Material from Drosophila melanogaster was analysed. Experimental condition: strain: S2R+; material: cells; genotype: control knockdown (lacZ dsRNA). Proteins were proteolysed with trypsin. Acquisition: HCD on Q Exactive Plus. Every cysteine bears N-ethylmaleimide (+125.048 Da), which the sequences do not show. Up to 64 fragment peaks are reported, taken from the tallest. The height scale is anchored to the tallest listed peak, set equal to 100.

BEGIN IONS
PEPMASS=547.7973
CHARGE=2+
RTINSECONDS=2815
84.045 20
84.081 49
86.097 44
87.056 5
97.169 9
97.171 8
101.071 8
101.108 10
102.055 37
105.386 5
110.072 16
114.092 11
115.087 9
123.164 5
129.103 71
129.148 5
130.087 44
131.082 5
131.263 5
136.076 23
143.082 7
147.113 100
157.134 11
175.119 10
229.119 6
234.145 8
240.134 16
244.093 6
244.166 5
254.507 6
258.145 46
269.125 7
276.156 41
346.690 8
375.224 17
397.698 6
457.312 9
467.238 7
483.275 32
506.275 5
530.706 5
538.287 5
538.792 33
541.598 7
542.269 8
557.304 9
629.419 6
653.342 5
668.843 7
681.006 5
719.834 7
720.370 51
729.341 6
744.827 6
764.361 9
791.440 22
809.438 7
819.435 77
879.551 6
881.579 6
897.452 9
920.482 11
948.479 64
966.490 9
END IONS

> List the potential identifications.
  ERASLYVEK: 0.99

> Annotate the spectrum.
84.05  Imm-E-H2O
84.08  Imm-K-NH3
86.10  Imm-L/I
101.11  Imm-K
102.06  a1
129.10  y1-H2O
130.09  y1-NH3
136.08  Imm-Y
147.11  y1
229.12  int. VE
258.15  y2-H2O
269.13  b2-NH3
276.16  y2
375.22  y3
483.28  y8(2+)
538.29  y4
538.79  p-H2O(2+)
557.30  b5
720.37  b6
791.44  a7
809.44  y7
819.44  b7
920.48  a8
948.48  b8

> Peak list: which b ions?
b5, b6, b7 and b8.

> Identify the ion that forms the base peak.
m/z 147.113 corresponds to y1, i.e. the last residue (K), charge 1+.

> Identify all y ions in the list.
y1, y2, y3, y4, y7 and y8.

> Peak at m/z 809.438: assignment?
mz=809.438; ion=y7; description=the last 7 residues (ASLYVEK), charge 1+